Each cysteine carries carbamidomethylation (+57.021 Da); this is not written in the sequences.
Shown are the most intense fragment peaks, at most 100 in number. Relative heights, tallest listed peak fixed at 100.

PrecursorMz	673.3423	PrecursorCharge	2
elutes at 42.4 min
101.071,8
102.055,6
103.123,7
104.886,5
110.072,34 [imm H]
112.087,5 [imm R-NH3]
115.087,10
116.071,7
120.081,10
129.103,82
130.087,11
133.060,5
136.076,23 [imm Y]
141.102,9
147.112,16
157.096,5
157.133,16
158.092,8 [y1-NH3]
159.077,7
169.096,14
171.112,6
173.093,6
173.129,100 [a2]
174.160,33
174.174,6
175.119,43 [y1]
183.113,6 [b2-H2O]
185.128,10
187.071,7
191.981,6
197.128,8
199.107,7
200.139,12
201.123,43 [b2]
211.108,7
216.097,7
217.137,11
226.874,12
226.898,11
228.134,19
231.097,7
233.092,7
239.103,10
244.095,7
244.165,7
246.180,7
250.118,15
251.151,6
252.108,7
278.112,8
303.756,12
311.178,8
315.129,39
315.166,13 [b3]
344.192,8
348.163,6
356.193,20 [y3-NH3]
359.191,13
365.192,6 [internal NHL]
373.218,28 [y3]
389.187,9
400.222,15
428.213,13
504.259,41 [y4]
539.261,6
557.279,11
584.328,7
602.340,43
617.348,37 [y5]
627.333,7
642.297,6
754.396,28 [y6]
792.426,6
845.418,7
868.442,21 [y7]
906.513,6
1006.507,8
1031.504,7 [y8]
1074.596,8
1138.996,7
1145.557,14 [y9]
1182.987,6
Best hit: SLNYNHLMPTR
Probability: 90%
Modifications: none; Formula: C58H92N18O17S; Bonds covered: 8 of 10; Taxon: Drosophila melanogaster; Precursor neutral mass: 1344.670 Da; Stretches of unproven order: S1-L2, P9-T10

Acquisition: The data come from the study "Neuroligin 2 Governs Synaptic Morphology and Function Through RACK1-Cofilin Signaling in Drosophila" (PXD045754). The biological source of the sample is Drosophila melanogaster. Recorded for this sample: extract: affinity pull-down. The proteins had been digested by trypsin. Peptides were fragmented with HCD and the spectra were recorded on Q Exactive.